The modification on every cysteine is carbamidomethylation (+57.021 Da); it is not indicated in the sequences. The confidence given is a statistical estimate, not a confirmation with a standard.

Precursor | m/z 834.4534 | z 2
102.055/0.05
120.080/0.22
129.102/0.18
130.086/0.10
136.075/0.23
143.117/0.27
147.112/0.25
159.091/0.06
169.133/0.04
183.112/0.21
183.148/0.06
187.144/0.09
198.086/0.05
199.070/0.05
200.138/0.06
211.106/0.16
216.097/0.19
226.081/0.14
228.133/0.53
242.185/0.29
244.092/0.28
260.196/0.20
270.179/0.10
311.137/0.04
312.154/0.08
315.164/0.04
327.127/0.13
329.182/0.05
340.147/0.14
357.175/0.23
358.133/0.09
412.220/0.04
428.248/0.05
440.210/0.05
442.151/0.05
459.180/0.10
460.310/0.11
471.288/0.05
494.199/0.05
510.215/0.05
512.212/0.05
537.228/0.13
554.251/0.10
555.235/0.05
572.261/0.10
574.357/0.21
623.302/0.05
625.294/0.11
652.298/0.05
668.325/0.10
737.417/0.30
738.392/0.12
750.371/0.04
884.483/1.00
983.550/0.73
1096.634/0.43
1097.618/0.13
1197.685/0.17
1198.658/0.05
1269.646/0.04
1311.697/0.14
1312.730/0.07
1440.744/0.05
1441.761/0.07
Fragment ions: 147.112: y1, 260.196: y2, 460.310: y4, 574.357: y5, 737.417: y6, 884.483: y7, 983.550: y8, 1096.634: y9, 1197.685: y10, 1440.744: y12, 228.133: b2, 357.175: b3, 572.261: b5, 129.102: y1-H2O, 130.086: y1-NH3, 242.185: y2-H2O, 211.106: b2-NH3, 340.147: b3-NH3, 554.251: b5-H2O, 555.235: b5-NH3, 668.325: b6-NH3, 200.138: a2, 329.182: a3, 198.086: int. NT-H2O, 216.097: int. NT, 226.081: int. NE-H2O, 244.092: int. NE, 311.137: int. FY, 315.164: int. NSL, 358.133: int. NEN, 428.248: int. NTLV, 459.180: int. NENT, 512.212: int. FYNS, 102.055: imm(E), 120.080: imm(F), 136.075: imm(Y)
Proposed peptides:
#1 LNENTLVFYNSLIK - secure
PTMs: none | Chemical formula: C77H122N18O23 | Precursor error: -0.5 ppm | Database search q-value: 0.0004 | Residues whose order the peaks leave open: L1-N2, S11-L12

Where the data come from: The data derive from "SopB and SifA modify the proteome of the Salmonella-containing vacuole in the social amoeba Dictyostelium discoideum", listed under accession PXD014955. Species listed for the study: Dictyostelium discoideum and Salmonella enterica subsp. enterica serovar Typhimurium str. 14028S. The sample: fraction: gel slice 3. Proteins were digested with trypsin. The spectra come from Q Exactive, and fragmentation was by HCD.